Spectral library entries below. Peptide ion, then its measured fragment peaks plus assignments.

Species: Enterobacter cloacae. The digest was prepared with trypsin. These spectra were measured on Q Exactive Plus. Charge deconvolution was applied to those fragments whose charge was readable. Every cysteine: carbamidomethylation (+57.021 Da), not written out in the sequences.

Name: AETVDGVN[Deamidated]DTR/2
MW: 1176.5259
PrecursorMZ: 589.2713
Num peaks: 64
84.05 54 immonium E-H2O
84.08 121
86.10 182
101.07 41
102.06 113 immonium E
110.07 76
120.08 999
129.10 337
130.09 99
133.04 48
136.08 83
147.11 196
155.08 49
155.12 36
165.07 51
173.09 222 a2
173.13 209
175.12 105 y1
177.10 104
201.09 356 b2
201.12 89
205.10 179
217.08 98
218.15 71
258.11 46
262.12 280
276.10 33
276.17 359 y2
284.12 187 b3-H2O
302.14 172 b3
310.18 155
316.15 42 int. TVD
333.19 120
355.20 77
378.18 71
383.19 51 b4-H2O
391.19 75 y3
449.22 53
451.22 55
506.22 93 y4
650.30 38
651.30 83
657.33 37
660.37 36
662.31 429 y6
693.32 36
751.34 47
763.39 77
765.39 41
773.45 49
777.34 773 y7
857.40 43
876.41 225 y8
902.49 62
920.42 60
958.46 36
959.46 52
977.46 204 y9
1073.48 46
1159.54 40
1177.57 151
1383.63 73
1401.63 254
1615.75 111
Probability: 0.99

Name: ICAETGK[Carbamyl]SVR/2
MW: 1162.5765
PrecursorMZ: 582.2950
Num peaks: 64
84.08 38
86.10 840 immonium L/I
110.07 146
127.09 14
129.10 48
130.09 45
131.12 439
133.04 76 immonium C(cam)
136.08 60
141.07 40
147.11 59
157.13 68
175.12 92 y1
183.11 97
201.09 18 int. AE
204.08 134 int. CA-CO
209.13 17
215.05 14
232.08 129 int. CA
235.15 32
240.07 17
246.13 149 a2
254.15 142
257.10 148
273.14 32
274.12 453 b2
274.19 19 y2
301.13 42
345.16 105 b3
354.16 14
361.12 102 int. CAE
361.22 102 y3
366.69 20
423.20 20
444.16 22
495.74 17
509.23 32
516.75 37 y9-H2O++
532.32 24 y4
546.34 42
572.32 20 y5-NH3
589.34 186 y5
595.31 22
641.27 22
647.38 100
672.35 14
673.36 72 y6-NH3
690.39 430 y6
723.31 15
723.32 77
776.43 122
789.38 15
802.41 89 y7-NH3
819.43 388 y7
847.47 541
872.46 29 y8-H2O
873.44 264 y8-NH3
886.44 98
890.47 999 y8
1007.50 235
1008.48 28
1033.47 128 y9-NH3
1050.50 301 y9
1120.58 89
Probability: 0.90